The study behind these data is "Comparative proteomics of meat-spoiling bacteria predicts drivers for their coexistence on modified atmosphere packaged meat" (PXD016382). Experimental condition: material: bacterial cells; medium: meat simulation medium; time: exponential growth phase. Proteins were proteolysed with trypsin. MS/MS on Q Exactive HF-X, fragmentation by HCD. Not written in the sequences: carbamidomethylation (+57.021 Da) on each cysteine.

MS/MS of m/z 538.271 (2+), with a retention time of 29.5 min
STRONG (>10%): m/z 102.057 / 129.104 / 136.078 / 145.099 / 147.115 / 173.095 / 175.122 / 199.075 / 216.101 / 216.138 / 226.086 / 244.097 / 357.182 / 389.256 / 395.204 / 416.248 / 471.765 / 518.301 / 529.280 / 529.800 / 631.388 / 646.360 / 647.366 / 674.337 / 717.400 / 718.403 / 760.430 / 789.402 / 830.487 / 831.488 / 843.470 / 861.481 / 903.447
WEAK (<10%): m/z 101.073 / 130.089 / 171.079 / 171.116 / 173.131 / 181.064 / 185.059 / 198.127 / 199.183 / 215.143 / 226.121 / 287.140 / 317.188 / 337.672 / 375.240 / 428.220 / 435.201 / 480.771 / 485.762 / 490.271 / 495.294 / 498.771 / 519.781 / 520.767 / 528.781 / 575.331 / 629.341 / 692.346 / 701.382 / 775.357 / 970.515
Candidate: TANPW[Oxidation]DLSR (prob. 0.90)
Matched intensity: 16%; Protein's organism: Brochothrix thermosphacta; Observed mass: 1074.527 Da; Stretches of unproven order: T1-A2, L7-S8
Marked peaks: 789.402 -> y6; 145.099 -> a2; 674.337 -> y5-H2O; 173.095 -> b2; 395.204 -> y6++; 175.122 -> y1; 903.447 -> y7; 375.240 -> y3; 287.140 -> b3; 692.346 -> y5; 490.271 -> y4; 337.672 -> y5-H2O++